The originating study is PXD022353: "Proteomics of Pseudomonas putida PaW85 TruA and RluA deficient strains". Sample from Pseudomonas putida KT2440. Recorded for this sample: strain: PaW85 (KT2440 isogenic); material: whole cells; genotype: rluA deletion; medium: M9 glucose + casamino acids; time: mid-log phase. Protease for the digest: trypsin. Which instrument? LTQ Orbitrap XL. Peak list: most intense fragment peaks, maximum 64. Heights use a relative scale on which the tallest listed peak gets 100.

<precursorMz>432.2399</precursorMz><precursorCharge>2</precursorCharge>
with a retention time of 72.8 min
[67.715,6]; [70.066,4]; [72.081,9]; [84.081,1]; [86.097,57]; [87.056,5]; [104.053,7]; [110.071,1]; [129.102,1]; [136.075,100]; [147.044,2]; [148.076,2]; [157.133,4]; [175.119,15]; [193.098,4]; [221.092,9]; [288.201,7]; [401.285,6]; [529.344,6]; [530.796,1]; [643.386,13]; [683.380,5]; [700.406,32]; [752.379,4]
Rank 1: YGNQLLR
How sure: 0.99
Runners-up: n/a
Molecular formula: C38H62N12O11
Share of listed intensity explained: 86%
Backbone bonds with an ion: 6 of 6
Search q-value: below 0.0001
Peak identities:
[67.715,6] unknown; [70.066,4] unknown; [72.081,9] unknown; [84.081,1] unknown; [86.097,57] Imm-L/I; [87.056,5] Imm-N; [104.053,7] unknown; [110.071,1] unknown; [129.102,1] unknown; [136.075,100] Imm-Y; [147.044,2] unknown; [148.076,2] unknown; [157.133,4] unknown; [175.119,15] y1; [193.098,4] a2; [221.092,9] b2; [288.201,7] y2; [401.285,6] y3; [529.344,6] y4; [530.796,1] unknown; [643.386,13] y5; [683.380,5] y6-NH3; [700.406,32] y6; [752.379,4] unknown